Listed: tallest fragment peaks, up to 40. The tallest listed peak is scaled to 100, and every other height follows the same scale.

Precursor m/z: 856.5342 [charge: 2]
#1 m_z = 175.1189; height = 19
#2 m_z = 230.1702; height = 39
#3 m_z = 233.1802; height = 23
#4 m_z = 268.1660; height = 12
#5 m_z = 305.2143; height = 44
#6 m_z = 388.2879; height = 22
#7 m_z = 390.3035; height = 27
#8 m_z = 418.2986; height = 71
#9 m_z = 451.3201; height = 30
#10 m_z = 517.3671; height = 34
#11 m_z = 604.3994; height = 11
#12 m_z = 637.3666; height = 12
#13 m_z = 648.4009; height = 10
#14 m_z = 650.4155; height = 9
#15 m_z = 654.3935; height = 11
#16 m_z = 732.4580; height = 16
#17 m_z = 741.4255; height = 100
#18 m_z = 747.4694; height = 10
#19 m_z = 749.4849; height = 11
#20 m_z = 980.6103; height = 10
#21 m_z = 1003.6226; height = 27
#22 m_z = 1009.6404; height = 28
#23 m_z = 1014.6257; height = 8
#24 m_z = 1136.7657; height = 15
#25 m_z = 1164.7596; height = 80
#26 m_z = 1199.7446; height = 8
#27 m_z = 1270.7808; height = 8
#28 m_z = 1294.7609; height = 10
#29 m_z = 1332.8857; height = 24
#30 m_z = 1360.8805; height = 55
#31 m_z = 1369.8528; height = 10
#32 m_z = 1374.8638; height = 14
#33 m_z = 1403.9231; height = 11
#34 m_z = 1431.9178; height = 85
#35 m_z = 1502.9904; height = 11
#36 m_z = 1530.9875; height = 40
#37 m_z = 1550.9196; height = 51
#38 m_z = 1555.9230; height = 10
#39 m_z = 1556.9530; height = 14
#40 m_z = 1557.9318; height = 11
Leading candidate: [TMTpro]-IVSQK[TMTpro]PVAVY
Confidence: confident, 99%
Modifications: a TMTpro tag on the N-terminus and a TMTpro tag on K5 | Formula: C68[13C]14H136N14[15N]4O20 | Theoretical neutral mass: 1711.0529 Da | Precursor mass error: +0.5 ppm | Explained intensity: 55% | Observed mass: 1711.054 Da | Cleavage: one end was not made by the enzyme
Fragment annotation:
#1 m_z = 175.1189; height = 19; label = ?
#2 m_z = 230.1702; height = 39; label = ?
#3 m_z = 233.1802; height = 23; label = ?
#4 m_z = 268.1660; height = 12; label = int(PVA)
#5 m_z = 305.2143; height = 44; label = intact tag
#6 m_z = 388.2879; height = 22; label = ?
#7 m_z = 390.3035; height = 27; label = a1
#8 m_z = 418.2986; height = 71; label = b1
#9 m_z = 451.3201; height = 30; label = ?
#10 m_z = 517.3671; height = 34; label = b2
#11 m_z = 604.3994; height = 11; label = b3
#12 m_z = 637.3666; height = 12; label = ?
#13 m_z = 648.4009; height = 10; label = int(SQK[TMTpro])
#14 m_z = 650.4155; height = 9; label = ?
#15 m_z = 654.3935; height = 11; label = ?
#16 m_z = 732.4580; height = 16; label = b4
#17 m_z = 741.4255; height = 100; label = ?
#18 m_z = 747.4694; height = 10; label = int(VSQK[TMTpro])
#19 m_z = 749.4849; height = 11; label = ?
#20 m_z = 980.6103; height = 10; label = y6
#21 m_z = 1003.6226; height = 27; label = ?
#22 m_z = 1009.6404; height = 28; label = ?
#23 m_z = 1014.6257; height = 8; label = ?
#24 m_z = 1136.7657; height = 15; label = a5
#25 m_z = 1164.7596; height = 80; label = b5
#26 m_z = 1199.7446; height = 8; label = ?
#27 m_z = 1270.7808; height = 8; label = ?
#28 m_z = 1294.7609; height = 10; label = y9
#29 m_z = 1332.8857; height = 24; label = a7
#30 m_z = 1360.8805; height = 55; label = b7
#31 m_z = 1369.8528; height = 10; label = ?
#32 m_z = 1374.8638; height = 14; label = ?
#33 m_z = 1403.9231; height = 11; label = a8
#34 m_z = 1431.9178; height = 85; label = b8
#35 m_z = 1502.9904; height = 11; label = a9
#36 m_z = 1530.9875; height = 40; label = b9
#37 m_z = 1550.9196; height = 51; label = ?
#38 m_z = 1555.9230; height = 10; label = ?
#39 m_z = 1556.9530; height = 14; label = ?
#40 m_z = 1557.9318; height = 11; label = ?

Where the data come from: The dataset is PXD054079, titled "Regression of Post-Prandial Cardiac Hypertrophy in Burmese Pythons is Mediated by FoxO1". Material from Python bivittatus was analysed. Sample details: material: heart ventricle tissue; mixed: pooled feeding timepoints (TMT multiplex). The protease used was trypsin. Instrument used: Q Exactive HF-X. Multiply charged fragments may be listed at their singly charged m/z, since the data were charge-deconvoluted.